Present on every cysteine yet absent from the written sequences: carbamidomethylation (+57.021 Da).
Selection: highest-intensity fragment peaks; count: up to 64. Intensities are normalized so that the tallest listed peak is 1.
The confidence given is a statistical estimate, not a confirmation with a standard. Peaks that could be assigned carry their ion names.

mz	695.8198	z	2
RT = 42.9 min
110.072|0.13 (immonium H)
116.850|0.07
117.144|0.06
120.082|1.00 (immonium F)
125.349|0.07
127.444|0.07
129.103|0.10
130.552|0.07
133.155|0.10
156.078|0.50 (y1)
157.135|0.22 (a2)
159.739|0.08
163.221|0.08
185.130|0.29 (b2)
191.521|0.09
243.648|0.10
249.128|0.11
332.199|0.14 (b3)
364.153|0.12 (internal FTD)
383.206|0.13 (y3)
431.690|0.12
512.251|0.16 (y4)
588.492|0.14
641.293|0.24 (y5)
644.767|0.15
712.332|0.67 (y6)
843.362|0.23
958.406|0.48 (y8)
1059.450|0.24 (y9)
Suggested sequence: LAFTDMAEENIH - 0.99
PTMs: none
Chemical formula: C60H91N15O21S
Source protein: Sorting nexin-7 (SNX7, Q9UNH6)
Protein positions: 347-358
Species: Homo sapiens
Measured neutral mass: 1389.625 Da
Order taken from the database: L1-A2, D5-M6, N10-I11

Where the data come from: The sample material stems from Homo sapiens. These are HCD spectra.